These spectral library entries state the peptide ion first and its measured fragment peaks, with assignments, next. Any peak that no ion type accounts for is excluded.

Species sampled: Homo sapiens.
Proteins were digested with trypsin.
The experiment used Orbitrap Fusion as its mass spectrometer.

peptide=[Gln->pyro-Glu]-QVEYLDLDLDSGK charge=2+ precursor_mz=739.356
* (129.103) 1689 <y1-H2O+>
* (136.076) 10000 <imm. Y>
* (147.113) 1064 <y1+>
* (183.113) 1466 <a2+>
* (211.107) 2059 <b2+>
* (291.168) 3596 <y3+>
* (340.151) 5059 <b3+>
* (406.195) 1725 <y4+>
* (503.217) 3684 <b4+>
* (519.279) 3271 <y5+>
* (634.308) 3730 <y6+>
* (747.396) 2632 <y7+>
* (862.419) 8716 <y8+>
* (975.504) 4775 <y9+>
Estimated confidence: firm, 99%